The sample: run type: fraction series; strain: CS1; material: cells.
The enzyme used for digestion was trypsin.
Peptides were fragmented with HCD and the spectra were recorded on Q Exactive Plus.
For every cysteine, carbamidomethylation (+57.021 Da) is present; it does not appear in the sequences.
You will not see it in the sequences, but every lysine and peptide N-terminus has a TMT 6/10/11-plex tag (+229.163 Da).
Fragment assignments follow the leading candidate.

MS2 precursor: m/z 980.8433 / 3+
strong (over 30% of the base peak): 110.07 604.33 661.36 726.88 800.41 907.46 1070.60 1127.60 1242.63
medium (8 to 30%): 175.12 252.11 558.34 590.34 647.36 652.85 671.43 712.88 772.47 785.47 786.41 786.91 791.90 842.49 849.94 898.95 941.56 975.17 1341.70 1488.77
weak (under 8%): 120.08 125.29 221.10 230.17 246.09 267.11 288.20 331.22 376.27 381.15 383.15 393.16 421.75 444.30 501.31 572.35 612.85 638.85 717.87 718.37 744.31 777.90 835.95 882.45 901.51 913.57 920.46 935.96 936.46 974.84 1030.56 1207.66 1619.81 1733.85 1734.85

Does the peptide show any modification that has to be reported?
None.

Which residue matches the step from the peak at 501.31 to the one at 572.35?
The gap equals 71.04 and corresponds to alanine (A), which has a residue mass of 71.04.

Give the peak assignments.
- y1 +R, 175.12
- y2 +L, 288.20
- y4 +NV, 501.31
- y5 +A, 572.35
- y7 +SL, 772.47
- y8 +E, 901.51
- y9 +E, 1030.56
- y10 +P, 1127.60
- y11 +D, 1242.63
- y12 +V, 1341.70
- y13 +F, 1488.77
- y14 +M, 1619.81
- y15 +N, 1733.85
- y16^2 +H, 935.96
- b1 +T, 331.22
- b2 +L, 444.30
- b3 +N, 558.34
- b4 +I, 671.43
- b5 +N, 785.47
- b6 +G, 842.49
- b7 +V, 941.56
- b8 +E, 1070.60
- b9 +H, 1207.66
- b9^2, 604.33
- b10^2 +N, 661.36
- b11^2 +M, 726.88
- b12^2 +F, 800.41
- b13^2 +V, 849.94
- b14^2 +D, 907.46
- b10-NH3^2, 652.85
- b11-H2O^2, 717.87
- b11-NH3^2, 718.37
- b12-NH3^2, 791.90
- b14-NH3^2, 898.95
- a7, 913.57
- parent-H2O^3, 974.84
- parent-NH3^3, 975.17
- internal NM, 246.09
- internal HN, 252.11
- internal EH, 267.11
- internal EHN, 381.15
- internal HNM, 383.15
- internal NMF, 393.16
- immonium H, 110.07
- immonium F, 120.08
- intact tag, 230.17
- y16^2 13C, 936.46
- y15 13C, 1734.85

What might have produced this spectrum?
1. TLNINGVEHNMFVDPEESLANVLR: 99%

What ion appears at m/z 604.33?
The peak at m/z 604.33 is b9^2: the first 9 residues (TLNINGVEH), charge 2+.

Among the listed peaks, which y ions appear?
y1, y2, y4, y5, y7, y8, y9, y10, y11, y12, y13, y14, y15 and y16.